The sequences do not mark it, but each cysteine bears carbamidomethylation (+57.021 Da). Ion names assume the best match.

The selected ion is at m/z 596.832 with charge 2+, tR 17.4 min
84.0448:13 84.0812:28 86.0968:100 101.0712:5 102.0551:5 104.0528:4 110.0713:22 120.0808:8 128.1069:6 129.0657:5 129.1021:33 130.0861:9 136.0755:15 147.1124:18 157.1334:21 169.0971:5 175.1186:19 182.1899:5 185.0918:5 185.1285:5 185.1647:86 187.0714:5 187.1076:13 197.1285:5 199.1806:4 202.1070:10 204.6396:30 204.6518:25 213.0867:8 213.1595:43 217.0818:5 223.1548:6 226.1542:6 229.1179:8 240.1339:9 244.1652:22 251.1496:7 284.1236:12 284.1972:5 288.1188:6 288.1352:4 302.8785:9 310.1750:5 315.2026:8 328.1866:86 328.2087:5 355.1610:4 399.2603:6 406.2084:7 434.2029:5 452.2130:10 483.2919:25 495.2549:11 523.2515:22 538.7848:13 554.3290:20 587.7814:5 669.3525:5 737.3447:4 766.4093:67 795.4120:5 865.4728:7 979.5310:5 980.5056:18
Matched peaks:
- 86.10: immonium L/I
- 328.19: b(3)+
- 185.16: a(2)+
- 766.41: y(8)+
- 213.16: b(2)+
- 129.10: y(1)-H2O+
- 84.08: immonium K-NH3
- 483.29: y(5)+
- 244.17: y(2)+
- 523.25: internal-PDAPAA
- 554.33: y(6)+
- 147.11: y(1)+
- 980.51: y(10)+
- 538.78: y(11)-NH3++
- 284.12: internal-PDA
- 452.21: internal-PDAPA
- 130.09: y(1)-NH3+
- 240.13: internal-APA
- 229.12: internal-ID
- 213.09: internal-PD
- 315.20: y(3)+
- 865.47: y(9)+
- 226.15: y(2)-H2O+
- 669.35: y(7)+
- 187.07: internal-DA
- 185.09: internal-PD-CO
- 197.13: internal-VP
- 169.10: internal-AP
- 310.18: b(3)-H2O+
- 355.16: internal-DAPA
Likeliest peptide: VIDVPDAPAAPK (secure, 99%)
Modifications: none
Formula: C54H89N13O17
Monoisotopic mass: 1191.6499 Da
Bond coverage: 9 of 11
Protein: Myosin-binding protein C, cardiac-type (Mybpc3, O70468)
Species: Mus musculus
Measured neutral mass: 1191.649 Da
Stretches of unproven order: V1-I2, P8-A9

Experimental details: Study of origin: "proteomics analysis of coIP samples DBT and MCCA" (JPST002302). Source species: Mus musculus. The sample: genotype: wild type; treatment: IgG control pull-down. Proteolytic enzyme: trypsin. Tandem mass spectra were obtained on Q Exactive by means of HCD fragmentation.